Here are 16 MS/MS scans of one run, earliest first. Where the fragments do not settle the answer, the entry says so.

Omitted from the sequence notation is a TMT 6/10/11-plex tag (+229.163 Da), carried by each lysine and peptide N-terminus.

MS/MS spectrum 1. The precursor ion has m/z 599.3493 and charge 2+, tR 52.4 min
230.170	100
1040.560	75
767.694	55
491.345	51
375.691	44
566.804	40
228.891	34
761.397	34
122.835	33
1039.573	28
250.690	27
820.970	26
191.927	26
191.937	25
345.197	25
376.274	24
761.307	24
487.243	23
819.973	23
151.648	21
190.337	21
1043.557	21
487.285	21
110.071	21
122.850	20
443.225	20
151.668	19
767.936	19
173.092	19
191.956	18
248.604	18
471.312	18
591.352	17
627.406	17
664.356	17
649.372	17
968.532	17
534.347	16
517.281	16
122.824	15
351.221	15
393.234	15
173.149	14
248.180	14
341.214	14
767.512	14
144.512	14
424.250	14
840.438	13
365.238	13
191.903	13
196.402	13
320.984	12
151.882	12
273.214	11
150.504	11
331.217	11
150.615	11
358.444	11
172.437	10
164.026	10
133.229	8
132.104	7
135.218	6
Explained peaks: 230.17 [whole tag], 365.24 [a1], 376.27 [y1], 393.23 [b1], 534.35 [y3], 649.37 [y4], 664.36 [b4]
Candidate: YGVDASK
Probability: 50%
Measured neutral mass: 1196.684 Da

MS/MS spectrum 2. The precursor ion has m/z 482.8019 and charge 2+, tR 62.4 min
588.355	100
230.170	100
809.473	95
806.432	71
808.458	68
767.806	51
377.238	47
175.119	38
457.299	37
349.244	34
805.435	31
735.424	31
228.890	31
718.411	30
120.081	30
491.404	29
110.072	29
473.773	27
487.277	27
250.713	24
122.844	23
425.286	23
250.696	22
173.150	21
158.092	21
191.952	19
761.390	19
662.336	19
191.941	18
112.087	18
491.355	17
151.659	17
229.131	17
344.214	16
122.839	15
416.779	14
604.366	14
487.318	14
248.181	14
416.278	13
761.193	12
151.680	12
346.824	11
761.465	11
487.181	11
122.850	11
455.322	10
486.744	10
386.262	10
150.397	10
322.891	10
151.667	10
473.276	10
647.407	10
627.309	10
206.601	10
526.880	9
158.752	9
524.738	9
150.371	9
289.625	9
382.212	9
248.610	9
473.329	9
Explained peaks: no ion series assigned
Candidate: unassigned
Measured neutral mass: 963.589 Da

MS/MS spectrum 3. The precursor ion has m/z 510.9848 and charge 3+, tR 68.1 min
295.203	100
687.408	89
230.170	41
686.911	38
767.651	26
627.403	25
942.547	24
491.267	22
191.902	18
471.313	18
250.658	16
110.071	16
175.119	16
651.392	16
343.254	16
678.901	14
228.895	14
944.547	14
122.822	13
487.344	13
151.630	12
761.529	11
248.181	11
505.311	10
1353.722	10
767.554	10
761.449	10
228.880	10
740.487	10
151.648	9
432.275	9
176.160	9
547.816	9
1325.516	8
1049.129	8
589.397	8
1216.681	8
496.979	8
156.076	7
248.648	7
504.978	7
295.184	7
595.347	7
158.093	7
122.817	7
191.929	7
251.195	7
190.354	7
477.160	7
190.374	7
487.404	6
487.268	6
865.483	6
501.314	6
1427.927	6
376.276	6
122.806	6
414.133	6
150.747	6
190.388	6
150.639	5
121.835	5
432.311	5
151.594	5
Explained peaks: 158.09 [y1-17], 175.12 [y1], 230.17 [whole tag], 295.20 [y3(2+)], 343.25 [b1], 471.31 [b2], 504.98 [parent-18(3+)], 505.31 [parent-17(3+)], 589.40 [y3], 627.40 [b4], 740.49 [b5], 942.55 [b7]
Candidate: LQVGLSDGKR
Probability: 75%
Measured neutral mass: 1529.933 Da

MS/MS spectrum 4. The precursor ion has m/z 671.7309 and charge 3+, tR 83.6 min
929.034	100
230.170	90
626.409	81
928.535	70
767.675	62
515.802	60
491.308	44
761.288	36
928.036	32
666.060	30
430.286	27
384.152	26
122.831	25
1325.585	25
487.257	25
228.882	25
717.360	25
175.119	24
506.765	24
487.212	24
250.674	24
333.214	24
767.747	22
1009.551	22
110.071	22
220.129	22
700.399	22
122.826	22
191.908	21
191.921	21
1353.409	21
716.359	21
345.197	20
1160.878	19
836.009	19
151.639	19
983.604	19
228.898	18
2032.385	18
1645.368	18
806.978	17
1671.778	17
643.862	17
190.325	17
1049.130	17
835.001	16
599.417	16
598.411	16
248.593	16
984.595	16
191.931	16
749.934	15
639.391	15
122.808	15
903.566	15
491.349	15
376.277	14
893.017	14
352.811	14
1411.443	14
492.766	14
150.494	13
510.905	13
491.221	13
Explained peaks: 175.12 [y1], 230.17 [whole tag], 345.20 [b1], 515.80 [b6(2+)], 643.86 [b8(2+)], 666.06 [parent-17(3+)], 700.40 [b9(2+)], 749.93 [b10(2+)], 835.00 [y13(2+)], 983.60 [y8]
Candidate: DVGGKDQQIVLINR
Probability: 45%
Measured neutral mass: 2012.171 Da

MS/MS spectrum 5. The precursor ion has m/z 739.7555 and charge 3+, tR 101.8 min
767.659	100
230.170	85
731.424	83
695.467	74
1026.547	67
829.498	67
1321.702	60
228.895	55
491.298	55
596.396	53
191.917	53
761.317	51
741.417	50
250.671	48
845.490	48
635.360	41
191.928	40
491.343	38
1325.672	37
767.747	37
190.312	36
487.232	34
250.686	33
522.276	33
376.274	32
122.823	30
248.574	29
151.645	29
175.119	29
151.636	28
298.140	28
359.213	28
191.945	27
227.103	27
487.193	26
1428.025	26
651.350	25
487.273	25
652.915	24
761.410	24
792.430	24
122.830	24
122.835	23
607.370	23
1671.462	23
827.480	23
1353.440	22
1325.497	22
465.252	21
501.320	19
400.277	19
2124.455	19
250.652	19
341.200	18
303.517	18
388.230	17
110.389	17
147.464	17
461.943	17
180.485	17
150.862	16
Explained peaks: 175.12 [y1], 230.17 [whole tag], 388.23 [y3], 400.28 [b2], 465.25 [y7(2+)], 501.32 [y4], 596.40 [b4], 695.47 [b5], 792.43 [y6], 1026.55 [y8]
Candidate: GLPVVPEAAQPHYQLVNR
Probability: 90%
Elemental formula: C98[13C]4H162N27[15N]O27
Measured neutral mass: 2216.245 Da

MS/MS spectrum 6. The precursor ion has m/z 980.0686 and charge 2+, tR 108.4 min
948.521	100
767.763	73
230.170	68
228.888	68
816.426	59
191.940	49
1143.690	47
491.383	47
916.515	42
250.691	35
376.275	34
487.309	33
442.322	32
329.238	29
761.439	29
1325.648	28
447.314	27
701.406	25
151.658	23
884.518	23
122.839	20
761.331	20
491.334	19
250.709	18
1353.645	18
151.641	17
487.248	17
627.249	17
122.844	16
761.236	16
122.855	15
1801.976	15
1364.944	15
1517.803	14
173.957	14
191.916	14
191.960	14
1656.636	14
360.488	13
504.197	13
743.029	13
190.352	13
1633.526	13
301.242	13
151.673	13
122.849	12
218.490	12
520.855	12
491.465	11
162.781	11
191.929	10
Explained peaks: 230.17 [whole tag], 301.24 [a1], 329.24 [b1], 376.28 [y1], 442.32 [b2], 447.31 [y2], 701.41 [b5], 816.43 [b6], 1143.69 [y9], 1517.80 [y13]
Candidate: VISGDDPTTVANIAK
Probability: 70%
Measured neutral mass: 1958.123 Da

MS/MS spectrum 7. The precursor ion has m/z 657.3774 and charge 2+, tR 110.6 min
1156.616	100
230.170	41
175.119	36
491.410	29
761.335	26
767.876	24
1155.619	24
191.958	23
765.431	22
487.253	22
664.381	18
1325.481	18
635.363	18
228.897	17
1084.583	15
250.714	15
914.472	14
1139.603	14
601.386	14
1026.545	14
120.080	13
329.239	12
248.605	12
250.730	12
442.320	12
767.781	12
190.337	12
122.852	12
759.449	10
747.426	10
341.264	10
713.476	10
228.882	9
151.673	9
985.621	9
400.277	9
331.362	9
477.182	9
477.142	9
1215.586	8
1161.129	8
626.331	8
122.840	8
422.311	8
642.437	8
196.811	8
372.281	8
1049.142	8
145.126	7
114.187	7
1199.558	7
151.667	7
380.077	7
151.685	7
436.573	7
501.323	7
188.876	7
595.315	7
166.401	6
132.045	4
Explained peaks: 120.08 [Imm-F], 175.12 [y1], 230.17 [whole tag], 372.28 [a2], 400.28 [b2], 501.32 [b3], 664.38 [b4], 747.43 [b5-18], 765.43 [b5], 914.47 [y7], 1026.55 [b7]
Candidate: GLTYTFNLR
Probability: 85%
Elemental formula: C58[13C]4H97N14[15N]O16
Measured neutral mass: 1312.740 Da

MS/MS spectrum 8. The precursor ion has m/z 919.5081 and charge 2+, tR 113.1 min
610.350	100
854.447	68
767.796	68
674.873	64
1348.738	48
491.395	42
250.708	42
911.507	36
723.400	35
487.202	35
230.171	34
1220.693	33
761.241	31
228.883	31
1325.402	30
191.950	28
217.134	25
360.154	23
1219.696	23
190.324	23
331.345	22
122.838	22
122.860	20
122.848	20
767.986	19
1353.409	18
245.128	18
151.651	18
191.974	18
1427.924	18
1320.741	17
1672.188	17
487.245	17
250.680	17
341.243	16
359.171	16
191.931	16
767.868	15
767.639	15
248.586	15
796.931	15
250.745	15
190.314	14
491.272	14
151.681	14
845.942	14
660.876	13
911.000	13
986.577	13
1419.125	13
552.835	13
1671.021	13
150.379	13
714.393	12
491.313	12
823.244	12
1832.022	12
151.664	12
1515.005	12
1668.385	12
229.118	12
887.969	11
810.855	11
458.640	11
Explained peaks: no ion series assigned
Candidate: not identified
Measured neutral mass: 1837.002 Da

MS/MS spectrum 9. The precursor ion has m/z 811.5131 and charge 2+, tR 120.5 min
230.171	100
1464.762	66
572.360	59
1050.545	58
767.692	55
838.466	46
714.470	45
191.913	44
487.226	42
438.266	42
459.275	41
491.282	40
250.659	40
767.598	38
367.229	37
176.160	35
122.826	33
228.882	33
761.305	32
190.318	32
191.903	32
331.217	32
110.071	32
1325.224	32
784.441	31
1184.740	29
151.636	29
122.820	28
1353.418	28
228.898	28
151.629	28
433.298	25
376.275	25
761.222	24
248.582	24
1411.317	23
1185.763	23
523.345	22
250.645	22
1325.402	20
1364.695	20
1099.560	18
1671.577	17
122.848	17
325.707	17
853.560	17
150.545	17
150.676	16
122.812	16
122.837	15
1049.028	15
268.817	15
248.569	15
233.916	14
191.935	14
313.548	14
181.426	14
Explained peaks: 110.07 [Imm-H], 230.17 [whole tag], 367.23 [b1], 376.28 [y1], 433.30 [y2], 438.27 [b2], 714.47 [y5]
Candidate: HAPILFPAIGK
Probability: 70%
Measured neutral mass: 1621.012 Da
Further peaks fit a co-eluting peptide: TQLPDWEFK, charge 2, m/z 811.46; its peaks: 459.28 [b2], 523.35 [y2], 572.36 [b3], 784.44 [b5], 838.47 [y4], 1050.55 [y6], 1099.56 [b7]

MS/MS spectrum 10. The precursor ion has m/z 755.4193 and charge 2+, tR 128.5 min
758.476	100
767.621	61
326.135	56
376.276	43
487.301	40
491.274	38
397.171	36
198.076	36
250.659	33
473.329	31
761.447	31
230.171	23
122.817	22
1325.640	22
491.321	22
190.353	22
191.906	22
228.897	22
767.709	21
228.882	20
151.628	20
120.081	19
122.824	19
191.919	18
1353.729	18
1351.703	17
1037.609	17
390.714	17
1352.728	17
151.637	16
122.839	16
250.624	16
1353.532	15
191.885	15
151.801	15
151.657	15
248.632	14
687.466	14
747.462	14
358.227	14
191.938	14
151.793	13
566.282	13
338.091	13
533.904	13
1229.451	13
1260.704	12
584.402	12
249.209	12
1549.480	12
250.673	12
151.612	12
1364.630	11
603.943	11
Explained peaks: no ion series assigned
Candidate: unknown
Measured neutral mass: 1508.824 Da

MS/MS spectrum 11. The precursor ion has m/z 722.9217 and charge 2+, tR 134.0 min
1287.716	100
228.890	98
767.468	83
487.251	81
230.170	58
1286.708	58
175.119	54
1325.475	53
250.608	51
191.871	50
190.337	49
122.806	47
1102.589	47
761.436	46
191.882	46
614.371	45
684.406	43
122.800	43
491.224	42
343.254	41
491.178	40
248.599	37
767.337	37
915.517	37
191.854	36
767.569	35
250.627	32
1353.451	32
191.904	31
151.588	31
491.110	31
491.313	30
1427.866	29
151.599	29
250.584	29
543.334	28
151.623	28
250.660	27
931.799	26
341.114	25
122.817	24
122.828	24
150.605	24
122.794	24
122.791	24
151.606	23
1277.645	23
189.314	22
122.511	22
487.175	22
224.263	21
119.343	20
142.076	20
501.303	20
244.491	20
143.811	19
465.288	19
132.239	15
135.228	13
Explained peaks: 175.12 [y1], 230.17 [whole tag], 343.25 [b1], 543.33 [b3], 614.37 [b4], 684.41 [y6], 761.44 [b5], 915.52 [b7], 1102.59 [y10]
Candidate: IEAAFPGLLER
Probability: 85%
Elemental formula: C64[13C]4H110N15[15N]O18
Measured neutral mass: 1443.829 Da

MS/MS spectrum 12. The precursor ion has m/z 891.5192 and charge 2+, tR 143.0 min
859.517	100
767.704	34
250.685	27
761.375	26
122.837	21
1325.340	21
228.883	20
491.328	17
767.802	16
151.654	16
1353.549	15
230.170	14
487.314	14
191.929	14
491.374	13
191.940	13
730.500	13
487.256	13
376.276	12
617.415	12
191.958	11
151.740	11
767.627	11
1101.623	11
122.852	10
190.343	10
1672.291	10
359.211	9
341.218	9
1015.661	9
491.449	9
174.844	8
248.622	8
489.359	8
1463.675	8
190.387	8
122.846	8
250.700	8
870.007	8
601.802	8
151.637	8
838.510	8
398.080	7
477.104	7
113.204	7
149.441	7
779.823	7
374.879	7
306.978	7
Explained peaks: 230.17 [whole tag], 359.21 [b1], 376.28 [y1], 489.36 [y2], 617.42 [y4], 730.50 [y5], 859.52 [parent-64(2+)], 1015.66 [y8]
Candidate: EM[+15.9949]NFTALIGALK
Probability: 85%
Elemental formula: C75[13C]8H138N16[15N]2O22S
Measured neutral mass: 1781.024 Da

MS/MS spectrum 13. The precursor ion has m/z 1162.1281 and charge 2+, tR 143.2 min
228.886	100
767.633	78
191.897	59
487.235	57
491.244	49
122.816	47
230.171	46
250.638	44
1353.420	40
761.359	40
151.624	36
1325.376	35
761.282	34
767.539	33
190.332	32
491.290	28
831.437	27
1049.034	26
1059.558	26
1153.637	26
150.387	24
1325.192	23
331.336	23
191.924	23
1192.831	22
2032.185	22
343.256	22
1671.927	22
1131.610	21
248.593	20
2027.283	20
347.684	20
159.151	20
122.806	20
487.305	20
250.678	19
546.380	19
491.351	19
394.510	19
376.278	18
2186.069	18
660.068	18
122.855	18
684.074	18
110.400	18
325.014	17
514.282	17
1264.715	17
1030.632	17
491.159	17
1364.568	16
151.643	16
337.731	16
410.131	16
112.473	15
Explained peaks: 230.17 [whole tag], 343.26 [b1], 376.28 [y1], 487.31 [b3], 546.38 [y3], 831.44 [b6], 1059.56 [b8], 1264.72 [y10]
Candidate: IGSSQEEVATAAEQFLGK
Probability: 65%
Measured neutral mass: 2322.242 Da

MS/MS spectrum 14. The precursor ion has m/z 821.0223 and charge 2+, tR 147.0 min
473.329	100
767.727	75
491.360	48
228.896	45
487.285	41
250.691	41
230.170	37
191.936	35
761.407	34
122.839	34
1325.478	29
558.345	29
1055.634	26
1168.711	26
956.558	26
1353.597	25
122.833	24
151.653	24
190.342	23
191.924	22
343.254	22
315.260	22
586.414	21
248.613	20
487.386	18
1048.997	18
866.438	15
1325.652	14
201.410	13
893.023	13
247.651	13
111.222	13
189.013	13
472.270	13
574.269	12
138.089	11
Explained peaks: 230.17 [whole tag], 315.26 [a1], 343.25 [b1], 473.33 [y2], 558.35 [b3], 586.41 [y3], 956.56 [b7], 1055.63 [b8], 1168.71 [b9]
Candidate: ISQVLADVLPK
Probability: 70%
Measured neutral mass: 1640.030 Da

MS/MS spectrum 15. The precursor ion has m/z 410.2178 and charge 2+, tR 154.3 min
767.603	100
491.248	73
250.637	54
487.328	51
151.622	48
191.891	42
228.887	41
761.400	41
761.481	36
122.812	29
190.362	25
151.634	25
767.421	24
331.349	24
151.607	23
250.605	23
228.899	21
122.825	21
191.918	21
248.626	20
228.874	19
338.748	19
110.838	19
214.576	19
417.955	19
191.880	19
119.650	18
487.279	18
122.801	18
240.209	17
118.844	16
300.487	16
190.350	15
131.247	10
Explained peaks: no ion series assigned
Candidate: not identified
Measured neutral mass: 818.421 Da

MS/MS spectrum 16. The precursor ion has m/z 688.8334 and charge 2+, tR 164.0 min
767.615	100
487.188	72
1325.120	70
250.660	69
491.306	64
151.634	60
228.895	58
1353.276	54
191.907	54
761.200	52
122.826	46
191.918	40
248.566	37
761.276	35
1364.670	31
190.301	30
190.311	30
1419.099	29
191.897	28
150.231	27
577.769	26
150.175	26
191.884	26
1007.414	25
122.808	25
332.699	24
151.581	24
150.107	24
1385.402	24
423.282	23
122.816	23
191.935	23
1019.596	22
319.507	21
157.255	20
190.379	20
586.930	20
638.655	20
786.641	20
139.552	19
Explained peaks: no ion series assigned
Candidate: unknown
Measured neutral mass: 1375.652 Da

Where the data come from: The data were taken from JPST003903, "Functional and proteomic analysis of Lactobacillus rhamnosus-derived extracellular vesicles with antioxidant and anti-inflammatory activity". Sampled organism(s): Lacticaseibacillus rhamnosus. The sample: strain: BS-Pro-8 (KCTC 15876BP); material: bacterial vesicles (extracellular vesicles and cell-derived vesicles, pooled); method: TMT 6-plex, nano-LC C18, Orbitrap Exploris 480; tmt channels: extracellular vesicles and cell-derived vesicles. The enzyme used for digestion was trypsin. These are HCD spectra.